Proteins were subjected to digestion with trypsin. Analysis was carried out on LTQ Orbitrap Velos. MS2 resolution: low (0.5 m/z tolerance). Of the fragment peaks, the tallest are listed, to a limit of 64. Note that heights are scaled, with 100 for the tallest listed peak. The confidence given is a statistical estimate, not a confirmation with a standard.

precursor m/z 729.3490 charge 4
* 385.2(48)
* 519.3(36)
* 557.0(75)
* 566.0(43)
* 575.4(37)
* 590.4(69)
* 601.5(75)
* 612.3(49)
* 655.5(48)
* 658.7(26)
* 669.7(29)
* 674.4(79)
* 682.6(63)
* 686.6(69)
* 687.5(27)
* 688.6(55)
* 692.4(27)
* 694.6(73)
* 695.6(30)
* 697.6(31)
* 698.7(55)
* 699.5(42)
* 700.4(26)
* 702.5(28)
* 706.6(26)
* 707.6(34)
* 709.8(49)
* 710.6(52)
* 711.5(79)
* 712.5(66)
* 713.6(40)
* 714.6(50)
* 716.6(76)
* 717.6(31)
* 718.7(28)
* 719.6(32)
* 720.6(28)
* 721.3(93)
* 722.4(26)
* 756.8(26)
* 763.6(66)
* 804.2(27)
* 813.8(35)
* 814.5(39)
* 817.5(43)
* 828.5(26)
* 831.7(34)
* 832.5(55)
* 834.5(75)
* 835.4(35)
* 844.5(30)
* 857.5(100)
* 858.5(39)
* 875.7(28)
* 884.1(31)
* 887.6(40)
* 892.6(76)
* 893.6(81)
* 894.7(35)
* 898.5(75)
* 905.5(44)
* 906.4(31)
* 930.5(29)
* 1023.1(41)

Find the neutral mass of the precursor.
Taking the proton mass 1.00728 off the m/z and then multiplying by 4 gives 2913.367 Da.

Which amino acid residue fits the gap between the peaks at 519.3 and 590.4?
Difference 71.1, in line with alanine (A) (residue mass 71.0).

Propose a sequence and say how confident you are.
  VTAIPSDFVTVASTESC[Carbamidomethyl]PFAIMANEEK	near certain

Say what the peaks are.
mz,ion
385.2,b4+
519.3,y4+
590.4,y5+
721.3,y6+
722.4,y6+ iso1
763.6,y13++
813.8,y14++
834.5,y7+
835.4,y7+ iso1
857.5,y15++
905.5,y8+
906.4,y8+ iso1
930.5,b9+

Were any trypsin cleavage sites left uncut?
No missed cleavages.

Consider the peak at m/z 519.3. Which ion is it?
m/z 519.3, ion y4+, the last 4 residues (NEEK), charge 1+.